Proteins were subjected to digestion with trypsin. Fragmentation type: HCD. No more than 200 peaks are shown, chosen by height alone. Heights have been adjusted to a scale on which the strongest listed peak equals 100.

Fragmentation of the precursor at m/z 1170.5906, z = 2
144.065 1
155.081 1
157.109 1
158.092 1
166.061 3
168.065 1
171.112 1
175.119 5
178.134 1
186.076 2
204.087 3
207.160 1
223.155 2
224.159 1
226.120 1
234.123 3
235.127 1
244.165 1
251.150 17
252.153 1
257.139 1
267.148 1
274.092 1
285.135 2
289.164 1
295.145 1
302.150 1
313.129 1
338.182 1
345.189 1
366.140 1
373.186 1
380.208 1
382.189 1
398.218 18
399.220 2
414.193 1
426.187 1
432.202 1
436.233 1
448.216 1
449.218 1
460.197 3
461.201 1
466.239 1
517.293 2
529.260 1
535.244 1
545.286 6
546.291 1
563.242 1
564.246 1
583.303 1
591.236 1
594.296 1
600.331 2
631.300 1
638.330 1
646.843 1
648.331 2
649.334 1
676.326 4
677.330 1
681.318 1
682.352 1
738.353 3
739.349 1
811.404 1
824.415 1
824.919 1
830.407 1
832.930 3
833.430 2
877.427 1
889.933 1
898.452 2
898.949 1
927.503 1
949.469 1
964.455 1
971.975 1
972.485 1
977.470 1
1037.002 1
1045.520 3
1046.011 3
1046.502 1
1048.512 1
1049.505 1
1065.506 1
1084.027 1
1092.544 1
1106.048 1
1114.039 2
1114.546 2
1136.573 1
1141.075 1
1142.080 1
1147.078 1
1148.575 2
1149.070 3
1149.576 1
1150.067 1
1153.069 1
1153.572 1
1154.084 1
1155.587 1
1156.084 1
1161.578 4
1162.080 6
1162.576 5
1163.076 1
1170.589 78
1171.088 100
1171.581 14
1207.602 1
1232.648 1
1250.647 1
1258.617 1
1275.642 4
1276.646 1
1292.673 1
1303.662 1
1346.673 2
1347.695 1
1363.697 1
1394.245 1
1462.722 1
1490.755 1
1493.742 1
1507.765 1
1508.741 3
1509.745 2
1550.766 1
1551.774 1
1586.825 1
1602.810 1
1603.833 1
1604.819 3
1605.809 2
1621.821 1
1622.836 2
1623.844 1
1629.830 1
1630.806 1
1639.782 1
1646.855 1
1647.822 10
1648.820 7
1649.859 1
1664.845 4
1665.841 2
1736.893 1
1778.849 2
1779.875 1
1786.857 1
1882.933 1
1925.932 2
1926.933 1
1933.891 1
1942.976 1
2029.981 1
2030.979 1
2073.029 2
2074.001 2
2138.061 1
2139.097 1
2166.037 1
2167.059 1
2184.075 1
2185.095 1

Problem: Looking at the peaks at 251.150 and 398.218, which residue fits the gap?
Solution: The distance between the peaks is 147.068, which fits the residue mass of phenylalanine (F), 147.068.

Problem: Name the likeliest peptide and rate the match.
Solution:
1. LHFFMPGFAPLTSRGSQQYR	0.99

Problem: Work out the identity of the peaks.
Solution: int. PG = 155.081, y1-H2O = 157.109, y1-NH3 = 158.092, y1 = 175.119, a2 = 223.155, a2 iso1 = 224.159, b2 = 251.150, b2 iso1 = 252.153, int. HF-CO = 257.139, int. FF-CO = 267.148, int. HF = 285.135, int. FF = 295.145, int. PGF = 302.150, y2 = 338.182, int. TSR = 345.189, int. PGFA = 373.186, b3-H2O = 380.208, b3 = 398.218, int. PLTS = 399.220, int. FFM = 426.187, int. HFF = 432.202, y3-NH3 = 449.218, y3 = 466.239, a4 = 517.293, b4 = 545.286, b4 iso1 = 546.291, int. HFFM = 563.242, int. HFFM iso1 = 564.246, y4 = 594.296, y11-NH3++ = 638.330, y11++ = 646.843, a5 = 648.331, a5 iso1 = 649.334, b5 = 676.326, b5 iso1 = 677.330, y5 = 681.318, y12++ = 682.352, y6 = 738.353, y15-NH3++ = 824.415, y15-NH3++ iso1 = 824.919, b7 = 830.407, y15++ = 832.930, y15++ iso1 = 833.430, y7-NH3 = 877.427, y16-NH3++ = 889.933, y16++ = 898.452, y16++ iso1 = 898.949, a8 = 949.469, y8-NH3 = 964.455, y17++ = 971.975, b8 = 977.470, y18-NH3++ = 1037.002, y18++ = 1045.520, b9 = 1048.512, y9-NH3 = 1065.506, y19++ = 1114.039, y19++ iso1 = 1114.546, precursor-H2O++ = 1161.578, precursor-NH3++ = 1162.080, precursor-NH3++ iso1 = 1162.576, precursor-NH3++ iso2 = 1163.076, precursor++ = 1170.589, precursor++ iso1 = 1171.088, precursor++ iso2 = 1171.581, y11-NH3 = 1275.642, y11-NH3 iso1 = 1276.646, y11 = 1292.673, y12-NH3 = 1346.673, y12 = 1363.697, y13-NH3 = 1493.742, y14-NH3 = 1550.766, y14-NH3 iso1 = 1551.774, b14 = 1602.810, y15-H2O = 1646.855, y15-NH3 = 1647.822, y15-NH3 iso1 = 1648.820, y15 = 1664.845, y15 iso1 = 1665.841, y16-NH3 = 1778.849, y17-NH3 = 1925.932, y17-NH3 iso1 = 1926.933, y17 = 1942.976, y18-NH3 = 2073.029, a19 = 2138.061, b19 = 2166.037, b19 iso1 = 2167.059

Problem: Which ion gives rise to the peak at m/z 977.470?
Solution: The ion b8 accounts for m/z 977.470: the first 8 residues (LHFFMPGF), charge 1+.

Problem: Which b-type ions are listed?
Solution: b2, b3, b4, b5, b7, b8, b9, b14 and b19.